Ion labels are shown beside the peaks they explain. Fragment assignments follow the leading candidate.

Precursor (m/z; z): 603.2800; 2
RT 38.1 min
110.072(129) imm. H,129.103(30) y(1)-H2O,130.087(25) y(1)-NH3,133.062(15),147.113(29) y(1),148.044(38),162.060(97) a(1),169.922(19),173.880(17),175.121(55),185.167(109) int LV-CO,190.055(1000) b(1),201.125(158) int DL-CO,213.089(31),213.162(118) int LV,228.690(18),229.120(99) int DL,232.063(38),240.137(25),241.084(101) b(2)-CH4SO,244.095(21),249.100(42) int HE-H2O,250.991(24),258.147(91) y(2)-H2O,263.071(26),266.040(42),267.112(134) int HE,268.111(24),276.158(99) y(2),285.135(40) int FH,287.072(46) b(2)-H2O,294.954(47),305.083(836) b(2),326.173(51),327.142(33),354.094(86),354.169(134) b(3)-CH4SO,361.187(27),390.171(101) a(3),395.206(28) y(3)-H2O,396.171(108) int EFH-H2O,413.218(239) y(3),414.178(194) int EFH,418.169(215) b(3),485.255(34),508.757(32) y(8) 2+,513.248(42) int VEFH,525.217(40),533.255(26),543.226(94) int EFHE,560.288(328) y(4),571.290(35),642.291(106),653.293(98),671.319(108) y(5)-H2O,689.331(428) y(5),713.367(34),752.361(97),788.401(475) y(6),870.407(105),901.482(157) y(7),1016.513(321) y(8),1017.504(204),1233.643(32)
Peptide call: [Acetyl]-M[Oxidation]DLVEFHEK (confidence 90%)
Modified residues: acetylation on the N-terminus and oxidation on M1 | Monoisotopic mass: 1204.5434 Da | Backbone bonds with an ion: 8 of 8 | Source protein: [Pyruvate dehydrogenase (acetyl-transferring)] kinase isozyme 4, mitochondrial (PDK4, Q16654) | Location: 97-105 | Protein's organism: Homo sapiens | Neutral mass: 1204.545 Da

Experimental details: This sample is of Homo sapiens origin. The data were collected using HCD fragmentation.